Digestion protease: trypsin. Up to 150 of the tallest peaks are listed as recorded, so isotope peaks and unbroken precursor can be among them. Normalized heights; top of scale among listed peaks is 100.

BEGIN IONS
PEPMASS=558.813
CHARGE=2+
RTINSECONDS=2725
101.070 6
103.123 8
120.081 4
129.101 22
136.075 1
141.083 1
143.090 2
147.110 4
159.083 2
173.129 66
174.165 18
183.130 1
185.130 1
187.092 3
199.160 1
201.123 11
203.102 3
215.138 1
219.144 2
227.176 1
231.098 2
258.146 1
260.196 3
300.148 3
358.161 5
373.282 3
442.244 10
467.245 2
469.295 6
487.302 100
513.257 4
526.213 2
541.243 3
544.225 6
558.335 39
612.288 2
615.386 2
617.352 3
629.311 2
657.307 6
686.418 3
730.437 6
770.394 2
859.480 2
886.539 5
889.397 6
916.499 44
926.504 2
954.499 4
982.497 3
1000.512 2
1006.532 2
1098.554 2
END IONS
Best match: TVGELEDILK, probability 0.99
Mods: none; Theoretical neutral mass: 1115.6074 Da; Share of listed intensity explained: 38%; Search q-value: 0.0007; Neutral mass: 1115.611 Da; Stretches of unproven order: T1-V2, L9-K10
Ions assigned:
260.196: y2 +LK
373.282: y3 +I
617.352: y5 +ED
730.437: y6 +L
859.480: y7 +E
916.499: y8 +G
201.123: b2 +TV
258.146: b3 +G
629.311: b6 +ELE
129.101: y1-H2O
173.129: a2
358.161: int. LED